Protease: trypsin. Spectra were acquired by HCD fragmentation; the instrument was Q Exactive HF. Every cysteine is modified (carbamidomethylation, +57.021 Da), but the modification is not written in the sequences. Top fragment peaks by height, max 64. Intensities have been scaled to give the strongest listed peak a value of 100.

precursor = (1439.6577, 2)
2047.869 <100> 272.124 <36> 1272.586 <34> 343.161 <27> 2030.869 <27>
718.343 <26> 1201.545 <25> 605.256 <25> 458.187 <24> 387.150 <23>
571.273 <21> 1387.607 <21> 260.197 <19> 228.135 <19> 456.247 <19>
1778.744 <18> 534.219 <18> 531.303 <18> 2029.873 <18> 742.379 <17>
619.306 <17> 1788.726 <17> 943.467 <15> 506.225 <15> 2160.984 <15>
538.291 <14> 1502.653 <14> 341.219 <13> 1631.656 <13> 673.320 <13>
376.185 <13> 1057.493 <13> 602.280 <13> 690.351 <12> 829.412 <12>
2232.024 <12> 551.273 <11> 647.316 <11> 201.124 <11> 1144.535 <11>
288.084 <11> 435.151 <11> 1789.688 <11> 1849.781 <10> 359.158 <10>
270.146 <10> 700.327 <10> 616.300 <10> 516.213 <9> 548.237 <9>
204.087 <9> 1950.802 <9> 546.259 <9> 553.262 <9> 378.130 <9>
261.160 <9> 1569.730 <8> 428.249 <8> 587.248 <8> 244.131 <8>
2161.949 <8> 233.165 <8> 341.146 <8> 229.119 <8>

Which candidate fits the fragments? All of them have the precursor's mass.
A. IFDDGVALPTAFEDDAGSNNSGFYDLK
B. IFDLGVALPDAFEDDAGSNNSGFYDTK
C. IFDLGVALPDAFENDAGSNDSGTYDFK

Option: A; peptide: IFDDGVALPTAFEDDAGSNNSGFYDLK. Per candidate, the matched b and y ions number 23 for A, 3 for B and 3 for C.

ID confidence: firm, 99%
Peak identities:
201.124: int DL-CO
228.135: int GVA
229.119: int DL
233.165: a2+
260.197: y2+
261.160: b2+
270.146: int PTA
272.124: int DGV
288.084: int DDG
341.219: int GVAL
343.161: int DGVA
376.185: b3+
378.130: int FDD
387.150: int DDGV
435.151: int FDDG
538.291: y4+
546.259: int PTAFE
548.237: b5+
619.306: a6+
647.316: b6+
690.351: a7+
700.327: b7-H2O+
718.343: b7+
742.379: y6+
829.412: y7+
943.467: y8+
1057.493: y9+
1144.535: y10+
1201.545: y11+
1272.586: y12+
1387.607: y13+
1502.653: y14+
1631.656: y15+
1778.744: y16+
1849.781: y17+
1950.802: y18+
2029.873: y19-H2O+
2030.869: y19-NH3+
2047.869: y19+
2160.984: y20+
2232.024: y21+